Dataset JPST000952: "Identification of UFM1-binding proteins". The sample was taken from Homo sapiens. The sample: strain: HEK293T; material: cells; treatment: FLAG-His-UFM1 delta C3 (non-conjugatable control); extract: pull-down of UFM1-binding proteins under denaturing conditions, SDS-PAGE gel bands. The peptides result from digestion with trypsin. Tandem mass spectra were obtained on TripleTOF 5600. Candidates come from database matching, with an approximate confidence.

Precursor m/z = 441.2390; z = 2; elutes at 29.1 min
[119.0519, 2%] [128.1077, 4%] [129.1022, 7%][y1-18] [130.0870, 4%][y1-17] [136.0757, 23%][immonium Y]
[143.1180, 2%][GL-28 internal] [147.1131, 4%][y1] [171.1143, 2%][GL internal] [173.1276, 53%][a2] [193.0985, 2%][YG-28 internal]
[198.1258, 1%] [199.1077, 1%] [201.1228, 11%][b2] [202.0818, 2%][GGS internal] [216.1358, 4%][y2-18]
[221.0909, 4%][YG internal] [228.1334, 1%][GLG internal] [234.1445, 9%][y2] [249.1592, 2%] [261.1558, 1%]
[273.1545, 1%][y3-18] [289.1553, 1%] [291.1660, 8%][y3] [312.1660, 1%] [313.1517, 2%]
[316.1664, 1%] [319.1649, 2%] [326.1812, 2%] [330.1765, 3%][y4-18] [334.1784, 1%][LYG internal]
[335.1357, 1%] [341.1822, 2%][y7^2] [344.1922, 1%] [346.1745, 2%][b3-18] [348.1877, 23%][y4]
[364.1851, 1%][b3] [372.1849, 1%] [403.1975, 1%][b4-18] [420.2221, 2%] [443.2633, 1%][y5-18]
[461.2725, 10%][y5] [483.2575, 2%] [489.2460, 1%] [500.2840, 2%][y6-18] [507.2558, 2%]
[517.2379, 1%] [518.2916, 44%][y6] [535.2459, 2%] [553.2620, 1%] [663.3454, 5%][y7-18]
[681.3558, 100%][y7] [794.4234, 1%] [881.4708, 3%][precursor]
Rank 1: SLYGLGGSK, probability 99%
PTMs: none | Molecular formula: C39H64N10O13 | Calculated mass: 880.4654 Da | Precursor error: -2.2 ppm | Backbone bonds with an ion: 7 of 8 | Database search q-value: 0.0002 | Neutral mass: 880.463 Da | Residues whose order the peaks leave open: S1-L2